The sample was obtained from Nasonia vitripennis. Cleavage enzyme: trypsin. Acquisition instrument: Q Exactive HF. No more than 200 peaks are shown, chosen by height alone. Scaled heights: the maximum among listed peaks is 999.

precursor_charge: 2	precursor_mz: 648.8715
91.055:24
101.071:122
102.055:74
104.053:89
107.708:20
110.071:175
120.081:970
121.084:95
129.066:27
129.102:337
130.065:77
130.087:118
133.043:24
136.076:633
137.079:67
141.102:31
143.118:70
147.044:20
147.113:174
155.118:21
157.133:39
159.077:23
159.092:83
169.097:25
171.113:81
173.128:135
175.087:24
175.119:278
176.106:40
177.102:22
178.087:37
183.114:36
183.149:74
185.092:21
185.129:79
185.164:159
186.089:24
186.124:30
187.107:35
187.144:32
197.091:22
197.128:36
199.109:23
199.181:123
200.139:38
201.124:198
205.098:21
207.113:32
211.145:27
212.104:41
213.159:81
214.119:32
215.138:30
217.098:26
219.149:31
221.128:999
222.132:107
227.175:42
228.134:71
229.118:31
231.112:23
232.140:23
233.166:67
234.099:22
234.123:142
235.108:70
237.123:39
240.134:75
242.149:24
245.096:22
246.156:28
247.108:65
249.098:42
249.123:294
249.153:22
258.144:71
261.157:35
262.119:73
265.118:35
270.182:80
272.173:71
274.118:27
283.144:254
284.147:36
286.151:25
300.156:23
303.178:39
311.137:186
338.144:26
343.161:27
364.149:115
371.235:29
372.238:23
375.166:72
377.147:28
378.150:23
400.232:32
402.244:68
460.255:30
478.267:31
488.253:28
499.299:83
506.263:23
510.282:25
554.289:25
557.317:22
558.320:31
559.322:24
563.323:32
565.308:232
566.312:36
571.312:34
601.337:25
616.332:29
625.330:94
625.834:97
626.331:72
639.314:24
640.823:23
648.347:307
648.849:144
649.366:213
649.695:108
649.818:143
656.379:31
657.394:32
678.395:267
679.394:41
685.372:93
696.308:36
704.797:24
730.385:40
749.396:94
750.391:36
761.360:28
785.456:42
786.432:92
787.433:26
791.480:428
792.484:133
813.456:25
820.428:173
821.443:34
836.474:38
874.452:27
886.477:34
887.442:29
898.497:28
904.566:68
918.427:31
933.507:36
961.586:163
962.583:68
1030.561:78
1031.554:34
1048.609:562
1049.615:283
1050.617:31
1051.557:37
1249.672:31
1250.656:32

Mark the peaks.
immonium Q	101.07
immonium F	120.08
immonium F 13C	121.08
immonium Y	136.08
immonium Y 13C	137.08
int(GI-CO)	143.12
int(GI)	171.11
y1	175.12
int(IL-CO)	199.18
int(VQ-CO)	200.14
int(FS-CO)	207.11
int(FS-H2O)	217.10
a2	221.13
a2 13C	222.13
int(IL)	227.18
int(VQ)	228.13
b2-H2O	231.11
int(FS)	235.11
int(SGI-H2O)	240.13
b2	249.12
int(SGI)	258.14
y2-NH3	286.15
y2	303.18
b4-H2O	375.17
y3	402.24
a5	478.27
b5-H2O	488.25
b5	506.26
y4	565.31
y4 13C	566.31
b6-H2O	601.34
y5	678.40
y5 13C	679.39
y6	791.48
y6 13C	792.48
y7	904.57
y8	961.59
y8 13C	962.58
y9	1048.61
y9 13C	1049.62
y9 13C2	1050.62

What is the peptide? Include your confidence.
{"TFSGILLYVQR": "99%"}